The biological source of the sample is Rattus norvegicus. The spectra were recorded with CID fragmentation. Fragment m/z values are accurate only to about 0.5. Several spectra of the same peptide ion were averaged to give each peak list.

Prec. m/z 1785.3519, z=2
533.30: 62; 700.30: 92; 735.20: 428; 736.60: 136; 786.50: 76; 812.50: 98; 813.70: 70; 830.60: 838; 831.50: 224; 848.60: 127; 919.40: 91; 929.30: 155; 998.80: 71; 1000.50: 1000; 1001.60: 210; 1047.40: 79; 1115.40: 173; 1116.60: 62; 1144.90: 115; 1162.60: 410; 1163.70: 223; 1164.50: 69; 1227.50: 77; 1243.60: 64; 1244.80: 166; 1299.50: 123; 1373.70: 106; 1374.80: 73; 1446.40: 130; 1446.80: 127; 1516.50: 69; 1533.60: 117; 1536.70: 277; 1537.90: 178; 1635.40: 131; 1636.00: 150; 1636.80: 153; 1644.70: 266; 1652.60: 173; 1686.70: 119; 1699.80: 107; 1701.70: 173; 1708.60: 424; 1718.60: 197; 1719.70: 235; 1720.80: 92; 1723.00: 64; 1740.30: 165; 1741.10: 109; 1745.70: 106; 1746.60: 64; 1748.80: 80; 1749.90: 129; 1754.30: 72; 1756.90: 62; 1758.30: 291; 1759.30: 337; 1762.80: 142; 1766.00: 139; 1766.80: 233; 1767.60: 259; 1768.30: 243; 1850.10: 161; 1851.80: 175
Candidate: HQQLLDLAQDHFSSVSQVYEEDAVPSITPC(+57.02)R (firm, 99%)
Elemental formula: C154H237N43O53S
Theoretical neutral mass: 3568.6893 Da
Cleavages seen: 18 of 30
Taxon: Rattus norvegicus
Assigned peaks:
533.30: 62 y4; 700.30: 92 unassigned; 735.20: 428 b6; 736.60: 136 unassigned; 786.50: 76 unassigned; 812.50: 98 unassigned; 813.70: 70 unassigned; 830.60: 838 y7; 831.50: 224 unassigned; 848.60: 127 b7; 919.40: 91 b8; 929.30: 155 y8; 998.80: 71 unassigned; 1000.50: 1000 y9; 1001.60: 210 y9 13C; 1047.40: 79 b9; 1115.40: 173 y10; 1116.60: 62 y10 13C; 1144.90: 115 unassigned; 1162.60: 410 b10; 1163.70: 223 b10 13C; 1164.50: 69 unassigned; 1227.50: 77 y11-NH3; 1243.60: 64 unassigned; 1244.80: 166 y11; 1299.50: 123 b11; 1373.70: 106 y12; 1374.80: 73 y12 13C; 1446.40: 130 unassigned; 1446.80: 127 b12; 1516.50: 69 b13-NH3; 1533.60: 117 b13; 1536.70: 277 y13; 1537.90: 178 unassigned; 1635.40: 131 unassigned; 1636.00: 150 y14; 1636.80: 153 y14 13C; 1644.70: 266 unassigned; 1652.60: 173 unassigned; 1686.70: 119 unassigned; 1699.80: 107 unassigned; 1701.70: 173 b15-H2O; 1708.60: 424 unassigned; 1718.60: 197 unassigned; 1719.70: 235 b15; 1720.80: 92 b15 13C; 1723.00: 64 unassigned; 1740.30: 165 unassigned; 1741.10: 109 unassigned; 1745.70: 106 unassigned; 1746.60: 64 unassigned; 1748.80: 80 unassigned; 1749.90: 129 unassigned; 1754.30: 72 unassigned; 1756.90: 62 unassigned; 1758.30: 291 unassigned; 1759.30: 337 unassigned; 1762.80: 142 unassigned; 1766.00: 139 unassigned; 1766.80: 233 unassigned; 1767.60: 259 unassigned; 1768.30: 243 unassigned; 1850.10: 161 unassigned; 1851.80: 175 unassigned